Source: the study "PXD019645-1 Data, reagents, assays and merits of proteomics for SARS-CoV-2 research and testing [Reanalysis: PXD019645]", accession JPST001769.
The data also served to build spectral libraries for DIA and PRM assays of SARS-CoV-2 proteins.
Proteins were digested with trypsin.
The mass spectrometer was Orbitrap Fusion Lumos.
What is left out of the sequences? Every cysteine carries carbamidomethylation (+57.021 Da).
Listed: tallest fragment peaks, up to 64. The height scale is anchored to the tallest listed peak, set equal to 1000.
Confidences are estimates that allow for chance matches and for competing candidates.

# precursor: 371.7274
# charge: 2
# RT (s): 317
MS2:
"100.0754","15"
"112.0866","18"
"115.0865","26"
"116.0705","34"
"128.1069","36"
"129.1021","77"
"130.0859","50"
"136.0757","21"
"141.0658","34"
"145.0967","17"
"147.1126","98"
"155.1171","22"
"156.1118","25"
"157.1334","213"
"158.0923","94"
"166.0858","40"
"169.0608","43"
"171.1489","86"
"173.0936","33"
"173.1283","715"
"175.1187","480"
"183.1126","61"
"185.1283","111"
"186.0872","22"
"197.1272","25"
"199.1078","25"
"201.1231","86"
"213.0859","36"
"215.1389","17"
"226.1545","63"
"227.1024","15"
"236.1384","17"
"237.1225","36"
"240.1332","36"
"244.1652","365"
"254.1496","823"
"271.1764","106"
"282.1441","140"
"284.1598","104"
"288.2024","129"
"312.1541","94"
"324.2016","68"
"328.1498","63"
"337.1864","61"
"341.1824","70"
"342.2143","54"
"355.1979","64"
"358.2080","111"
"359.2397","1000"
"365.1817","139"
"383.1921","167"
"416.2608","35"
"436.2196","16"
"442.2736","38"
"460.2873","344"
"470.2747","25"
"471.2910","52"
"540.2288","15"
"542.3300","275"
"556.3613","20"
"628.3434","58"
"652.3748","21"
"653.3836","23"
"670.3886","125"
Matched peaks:
  129.1021 y1-H2O
  130.0859 y1-NH3
  147.1126 y1
  173.1283 a2
  183.1126 b2-H2O
  201.1231 b2
  226.1545 y2-H2O
  244.1652 y2
  254.1496 b3-H2O
  341.1824 y3-NH3
  358.2080 y3
  471.2910 y4
  542.3300 y5
Interpretation: SLAINPK, 0.98
Chemical formula: C33H59N9O10 | Precursor error: +2.4 ppm | Share of listed intensity explained: 39% | Backbone bonds with an ion: 5 of 6 | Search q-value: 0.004 | Order not shown by the fragments: S1-L2